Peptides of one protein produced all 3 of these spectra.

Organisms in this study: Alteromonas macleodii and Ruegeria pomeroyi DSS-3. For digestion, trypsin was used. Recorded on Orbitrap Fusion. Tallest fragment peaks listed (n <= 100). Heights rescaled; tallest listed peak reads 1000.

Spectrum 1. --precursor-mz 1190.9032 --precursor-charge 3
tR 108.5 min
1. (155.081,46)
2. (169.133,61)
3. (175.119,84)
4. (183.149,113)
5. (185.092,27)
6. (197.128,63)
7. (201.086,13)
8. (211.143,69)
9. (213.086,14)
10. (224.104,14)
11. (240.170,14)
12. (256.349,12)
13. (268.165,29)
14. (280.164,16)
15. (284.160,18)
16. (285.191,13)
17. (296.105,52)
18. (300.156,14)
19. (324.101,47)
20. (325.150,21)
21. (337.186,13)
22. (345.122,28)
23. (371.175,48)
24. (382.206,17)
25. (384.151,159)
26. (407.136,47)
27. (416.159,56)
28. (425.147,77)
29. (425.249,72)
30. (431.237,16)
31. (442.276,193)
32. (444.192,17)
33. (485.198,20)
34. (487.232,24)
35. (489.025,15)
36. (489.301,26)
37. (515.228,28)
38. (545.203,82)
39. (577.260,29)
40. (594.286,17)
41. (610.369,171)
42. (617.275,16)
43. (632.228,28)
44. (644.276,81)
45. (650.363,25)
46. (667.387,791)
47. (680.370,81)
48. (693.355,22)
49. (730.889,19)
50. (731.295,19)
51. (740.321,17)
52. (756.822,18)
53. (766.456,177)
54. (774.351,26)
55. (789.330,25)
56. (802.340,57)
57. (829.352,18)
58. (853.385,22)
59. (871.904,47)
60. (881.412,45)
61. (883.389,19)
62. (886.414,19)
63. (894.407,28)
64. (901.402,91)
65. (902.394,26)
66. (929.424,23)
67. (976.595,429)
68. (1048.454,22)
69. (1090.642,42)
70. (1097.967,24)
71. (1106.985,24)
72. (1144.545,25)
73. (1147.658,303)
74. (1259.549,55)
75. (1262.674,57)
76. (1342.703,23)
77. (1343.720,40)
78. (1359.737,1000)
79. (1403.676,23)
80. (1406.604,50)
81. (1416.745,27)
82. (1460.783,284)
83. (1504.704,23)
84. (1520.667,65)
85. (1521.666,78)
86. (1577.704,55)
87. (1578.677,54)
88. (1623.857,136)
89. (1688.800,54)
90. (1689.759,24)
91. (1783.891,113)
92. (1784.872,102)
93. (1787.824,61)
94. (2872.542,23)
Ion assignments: y1 +R = 175.119, y4 +PGL = 442.276, y6 +PA = 610.369, y7 +G = 667.387, y8 +V = 766.456, y10 +PL = 976.595, y11 +N = 1090.642, y12 +G = 1147.658, y13 +D = 1262.674, y14 +P = 1359.737, y14(2+) = 680.370, y15 +T = 1460.783, y15(2+) = 730.889, y16 +Y = 1623.857, y17 +C[Carbamidomethyl] = 1783.891, b2 +VP = 197.128, b3 +S = 284.160, b4 +C[Carbamidomethyl] = 444.192, b5 +A = 515.228, b6 +E = 644.276, b7 +S = 731.295, b9 +GL = 901.402, b11 +KD = 1144.545, b12 +D = 1259.549, b13 +F = 1406.604, b14 +N = 1520.667, b15 +G = 1577.704, b17 +PI = 1787.824, b17(2+) = 894.407, y4-NH3 = 425.249, y7-NH3 = 650.363, y14-NH3 = 1342.703, b9-H2O = 883.389, b16-NH3(2+) = 829.352, b20-NH3(2+) = 1097.967, b33-H2O(2+) = 1689.759, a2 = 169.133, a5 = 487.232, int(GP) = 155.081, int(PI-CO) = 183.149, int(PS) = 185.092, int(AE) = 201.086, int(PI) = 211.143, int(PD) = 213.086, int(GPI) = 268.165, int(C[Carbamidomethyl]Y-CO) = 296.105, int(C[Carbamidomethyl]Y) = 324.101, int(PSC[Carbamidomethyl]) = 345.122, int(PIC[Carbamidomethyl]) = 371.175, int(NGPI) = 382.206, int(PDGN) = 384.151, int(C[Carbamidomethyl]YT-H2O) = 407.136, int(PSC[Carbamidomethyl]A) = 416.159, int(C[Carbamidomethyl]YT) = 425.147, int(PSC[Carbamidomethyl]AE) = 545.203, int(PDGNPL) = 594.286, b14 isotope = 1521.666
Proposed sequence: VPSC[Carbamidomethyl]AESGLKDDFNGPIC[Carbamidomethyl]YTPDGNPLVGPAPGLR
Certainty: 99%

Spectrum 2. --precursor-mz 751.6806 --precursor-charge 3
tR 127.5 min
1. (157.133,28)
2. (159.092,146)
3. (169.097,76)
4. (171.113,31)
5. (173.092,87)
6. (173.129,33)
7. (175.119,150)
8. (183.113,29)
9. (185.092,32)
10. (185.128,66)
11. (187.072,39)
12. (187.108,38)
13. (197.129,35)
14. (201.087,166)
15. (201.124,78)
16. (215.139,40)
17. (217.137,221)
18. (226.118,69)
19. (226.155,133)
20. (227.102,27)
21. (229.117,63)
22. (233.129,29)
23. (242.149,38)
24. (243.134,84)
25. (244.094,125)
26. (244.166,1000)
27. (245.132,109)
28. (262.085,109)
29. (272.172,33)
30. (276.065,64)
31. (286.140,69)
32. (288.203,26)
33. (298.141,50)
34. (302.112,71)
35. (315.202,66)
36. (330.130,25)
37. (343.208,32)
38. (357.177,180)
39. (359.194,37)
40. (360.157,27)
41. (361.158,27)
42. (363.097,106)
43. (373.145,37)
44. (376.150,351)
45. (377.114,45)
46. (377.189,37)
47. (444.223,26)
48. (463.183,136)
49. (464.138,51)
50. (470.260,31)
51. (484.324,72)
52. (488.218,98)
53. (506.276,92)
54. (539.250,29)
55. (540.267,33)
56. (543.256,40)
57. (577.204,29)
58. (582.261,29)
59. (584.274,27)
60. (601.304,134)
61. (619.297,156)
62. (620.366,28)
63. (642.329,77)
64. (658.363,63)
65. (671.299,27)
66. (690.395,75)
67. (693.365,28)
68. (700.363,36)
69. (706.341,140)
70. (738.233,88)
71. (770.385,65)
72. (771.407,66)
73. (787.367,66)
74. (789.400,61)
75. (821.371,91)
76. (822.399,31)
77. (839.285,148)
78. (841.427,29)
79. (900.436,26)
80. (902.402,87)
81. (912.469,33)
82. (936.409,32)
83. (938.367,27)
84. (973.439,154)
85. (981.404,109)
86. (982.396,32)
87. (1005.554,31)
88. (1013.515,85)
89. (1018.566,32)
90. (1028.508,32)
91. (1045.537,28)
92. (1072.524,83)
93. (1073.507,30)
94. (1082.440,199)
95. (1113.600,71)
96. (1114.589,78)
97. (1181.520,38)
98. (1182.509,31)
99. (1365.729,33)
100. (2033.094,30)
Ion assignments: y2 +PK = 244.166, y3 +D = 359.194, y5 +PY = 619.297, y6 +S = 706.341, y7 +D = 821.371, y8 +C[Carbamidomethyl] = 981.404, y9 +T = 1082.440, y10 +V = 1181.520, b2 +ML = 245.132, b3 +D = 360.157, b4 +Q = 488.218, b5 +L = 601.304, b6 +W = 787.367, b7 +D = 902.402, b8 +A = 973.439, b9 +V = 1072.524, y2-H2O = 226.155, y10-H2O(2+) = 582.261, b5-NH3 = 584.274, a2 = 217.137, int(DAV) = 286.140, int(LDQ) = 357.177, int(C[Carbamidomethyl]DS) = 363.097, int(PYD) = 376.150, int(TC[Carbamidomethyl]D) = 377.114, int(DSPY) = 463.183, int(LDQL) = 470.260, int(DQLW) = 543.256, W immonium = 159.092
Proposed sequence: MLDQLWDAVVTC[Carbamidomethyl]DSPYDPK
Certainty: 99%
Probably mixed in: AEEIAAAYAPLAALAEGVHMTR (3+), giving y1 = 175.119, b2 = 201.087, b3 = 330.130, y8 = 900.436, y9 = 1013.515, y13 = 1365.729

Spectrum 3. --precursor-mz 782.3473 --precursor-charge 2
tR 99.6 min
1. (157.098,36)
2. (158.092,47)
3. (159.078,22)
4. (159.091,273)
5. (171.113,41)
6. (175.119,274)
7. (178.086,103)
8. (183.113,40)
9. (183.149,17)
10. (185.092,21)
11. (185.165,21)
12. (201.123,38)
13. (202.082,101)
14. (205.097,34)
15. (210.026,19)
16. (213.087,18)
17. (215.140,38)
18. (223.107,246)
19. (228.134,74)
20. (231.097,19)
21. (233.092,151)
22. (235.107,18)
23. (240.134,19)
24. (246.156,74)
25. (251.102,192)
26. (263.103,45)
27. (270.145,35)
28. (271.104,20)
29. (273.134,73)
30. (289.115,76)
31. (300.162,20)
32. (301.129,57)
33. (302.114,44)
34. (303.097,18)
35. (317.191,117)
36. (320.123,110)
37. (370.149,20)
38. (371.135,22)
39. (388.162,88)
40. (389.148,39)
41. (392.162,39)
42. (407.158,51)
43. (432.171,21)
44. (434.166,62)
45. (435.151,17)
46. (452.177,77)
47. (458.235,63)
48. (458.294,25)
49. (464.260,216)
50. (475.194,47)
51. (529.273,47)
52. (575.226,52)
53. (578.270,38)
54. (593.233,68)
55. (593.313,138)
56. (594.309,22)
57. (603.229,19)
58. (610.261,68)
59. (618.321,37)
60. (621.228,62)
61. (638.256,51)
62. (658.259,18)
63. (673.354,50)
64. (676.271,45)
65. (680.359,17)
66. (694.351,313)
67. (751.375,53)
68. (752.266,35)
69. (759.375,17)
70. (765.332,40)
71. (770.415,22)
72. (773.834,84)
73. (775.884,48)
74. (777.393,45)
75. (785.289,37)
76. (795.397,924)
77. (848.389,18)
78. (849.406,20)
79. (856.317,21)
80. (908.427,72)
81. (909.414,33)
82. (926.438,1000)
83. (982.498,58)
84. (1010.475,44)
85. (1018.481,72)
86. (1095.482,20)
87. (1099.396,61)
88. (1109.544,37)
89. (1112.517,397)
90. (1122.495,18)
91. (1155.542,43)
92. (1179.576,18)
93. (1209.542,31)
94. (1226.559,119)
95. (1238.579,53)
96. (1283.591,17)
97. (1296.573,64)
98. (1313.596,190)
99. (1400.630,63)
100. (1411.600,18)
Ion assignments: y1 +R = 175.119, y2 +A = 246.156, y3 +A = 317.191, y4 +F = 464.260, y6 +TE = 694.351, y7 +T = 795.397, y8 +M = 926.438, y9 +W = 1112.517, y10 +N = 1226.559, y11 +S = 1313.596, y12 +S = 1400.630, b2 +YS = 251.102, b4 +SN = 452.177, b5 +W = 638.256, y1-NH3 = 158.092, y3-NH3 = 300.162, y7-H2O = 777.393, y8-H2O = 908.427, y8-NH3 = 909.414, y9-NH3 = 1095.482, y10-NH3 = 1209.542, y11-NH3 = 1296.573, b2-H2O = 233.092, b3-H2O = 320.123, b4-H2O = 434.166, b4-NH3 = 435.151, b5-NH3 = 621.228, b6-NH3 = 752.266, a2 = 223.107, a5 = 610.261, precursor-NH3(2+) = 773.834, int(SN) = 202.082, int(TE-H2O) = 213.087, int(TE) = 231.097, int(SSN-H2O) = 271.104, int(NW-CO) = 273.134, int(SSN) = 289.115, int(NW) = 301.129, int(SNW-H2O) = 370.149, int(SNW) = 388.162, int(NWM) = 432.171, int(SSNW) = 475.194, W immonium = 159.091
Proposed sequence: YSSNWMTTEFAAR
Certainty: 99%
Probably mixed in: HDGMSAGEAGADYVAFGPIGAHGLDDGSVAER (4+), giving y6 = 618.321, b8 = 785.289, y10 = 1018.481, y11 = 1155.542, y13 = 1283.591

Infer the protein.
Aminomethyl transferase family protein (SPO0635, Q5LVR5, Ruegeria pomeroyi).

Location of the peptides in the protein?
VPSCAESGLKDDFNGPICYTPDGNPLVGPAPGLR (323-356), YSSNWMTTEFAAR (399-411), MLDQLWDAVVTCDSPYDPK (809-827).

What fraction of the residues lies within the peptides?
66 of 835 residues, which is 8%.